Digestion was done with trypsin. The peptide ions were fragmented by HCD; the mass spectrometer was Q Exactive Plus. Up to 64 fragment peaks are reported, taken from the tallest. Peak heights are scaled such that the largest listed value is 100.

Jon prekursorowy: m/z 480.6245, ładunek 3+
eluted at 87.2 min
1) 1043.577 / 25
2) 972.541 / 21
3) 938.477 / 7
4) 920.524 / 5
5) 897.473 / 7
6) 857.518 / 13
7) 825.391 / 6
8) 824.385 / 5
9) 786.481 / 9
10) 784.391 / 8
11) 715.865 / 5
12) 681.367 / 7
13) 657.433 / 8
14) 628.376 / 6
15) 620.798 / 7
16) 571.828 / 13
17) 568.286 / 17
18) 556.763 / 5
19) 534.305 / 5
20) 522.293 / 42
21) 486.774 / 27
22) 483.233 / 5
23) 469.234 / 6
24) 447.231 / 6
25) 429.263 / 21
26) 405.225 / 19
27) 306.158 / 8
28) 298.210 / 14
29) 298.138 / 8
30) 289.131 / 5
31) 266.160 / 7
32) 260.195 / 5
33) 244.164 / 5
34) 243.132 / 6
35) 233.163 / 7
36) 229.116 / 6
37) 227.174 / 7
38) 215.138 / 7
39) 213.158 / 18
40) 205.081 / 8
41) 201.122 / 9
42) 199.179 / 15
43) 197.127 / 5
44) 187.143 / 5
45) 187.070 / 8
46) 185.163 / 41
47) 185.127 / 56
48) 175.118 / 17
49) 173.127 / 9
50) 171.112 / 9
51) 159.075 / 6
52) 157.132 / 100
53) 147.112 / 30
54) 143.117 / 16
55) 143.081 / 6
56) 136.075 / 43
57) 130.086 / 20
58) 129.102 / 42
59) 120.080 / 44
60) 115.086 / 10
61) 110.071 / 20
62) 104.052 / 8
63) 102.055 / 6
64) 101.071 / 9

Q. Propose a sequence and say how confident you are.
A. ALLVADAELRGALK
Probability: 0.99

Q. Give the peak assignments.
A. 157.132 a2 | 185.127 b2 | 129.102 y1-H2O | 522.293 y10++ | 185.163 internal LV-CO | 147.112 y1 | 486.774 y9++ | 1043.577 y10 | 429.263 y8++ | 972.541 y9 | 130.086 y1-NH3 | 213.158 internal LV | 143.117 internal VA-CO | 199.179 internal LL-CO | 298.210 b3 | 571.828 y11++ | 857.518 y8 | 786.481 y7 | 171.112 internal VA | 187.070 internal AD | 657.433 y6 | 227.174 internal LL | 215.138 internal EL-CO | 102.055 imm. E | 159.075 internal AD-CO | 243.132 internal EL | 260.195 y2